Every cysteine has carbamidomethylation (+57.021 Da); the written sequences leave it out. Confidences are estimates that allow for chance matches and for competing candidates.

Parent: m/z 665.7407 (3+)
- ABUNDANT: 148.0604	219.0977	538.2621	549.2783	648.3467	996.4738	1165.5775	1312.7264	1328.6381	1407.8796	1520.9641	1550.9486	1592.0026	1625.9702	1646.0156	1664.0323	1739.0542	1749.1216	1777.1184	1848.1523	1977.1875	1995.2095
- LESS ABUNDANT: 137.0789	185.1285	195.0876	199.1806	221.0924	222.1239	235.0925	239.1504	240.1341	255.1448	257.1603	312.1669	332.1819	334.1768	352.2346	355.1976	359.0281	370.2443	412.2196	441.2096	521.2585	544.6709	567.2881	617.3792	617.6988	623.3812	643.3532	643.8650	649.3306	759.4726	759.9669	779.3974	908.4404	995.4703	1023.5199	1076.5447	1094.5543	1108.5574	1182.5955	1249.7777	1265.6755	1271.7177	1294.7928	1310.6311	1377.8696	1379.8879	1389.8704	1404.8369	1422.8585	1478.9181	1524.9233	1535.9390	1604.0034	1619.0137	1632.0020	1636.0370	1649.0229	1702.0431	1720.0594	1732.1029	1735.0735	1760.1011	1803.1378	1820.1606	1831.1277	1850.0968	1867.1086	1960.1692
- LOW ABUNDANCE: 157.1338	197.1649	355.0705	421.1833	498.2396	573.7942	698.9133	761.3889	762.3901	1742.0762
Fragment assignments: 148.0604 (y1 +E) | 219.0977 (y2 +A) | 332.1819 (y3 +I) | 698.9133 (y13++) | 1524.9233 (y14 +K) | 1625.9702 (y15 +T) | 1739.0542 (y16 +L) | 1867.1086 (y17 +Q) | 257.1603 (b2 +KQ) | 370.2443 (b3 +L) | 1422.8585 (b13) | 1550.9486 (b14 +K) | 1664.0323 (b15 +I) | 1777.1184 (b16 +I) | 1848.1523 (b17 +A) | 1850.0968 (y17-NH3) | 239.1504 (b2-H2O) | 240.1341 (b2-NH3) | 352.2346 (b3-H2O) | 1404.8369 (b13-H2O) | 1646.0156 (b15-H2O) | 1760.1011 (b16-NH3) | 1831.1277 (b17-NH3) | 1636.0370 (a15) | 1749.1216 (a16) | 1820.1606 (a17) | 1995.2095 (p)
Candidate: KQLTKSNAPRVKAKIIAE
P(correct): 0.99
Precursor mass error: +0.1 ppm
Backbone bonds with an ion: 10 of 17
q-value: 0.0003

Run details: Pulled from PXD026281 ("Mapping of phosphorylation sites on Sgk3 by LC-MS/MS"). The sample derives from Homo sapiens. The sample: strain: HEK 293T cells (expression host); material: purified recombinant Sgk3 protein; extract: GluC digest. Proteins were proteolysed with Glu-C. Recorded on Q Exactive. Multiply charged fragments may be listed at their singly charged m/z, since the data were charge-deconvoluted.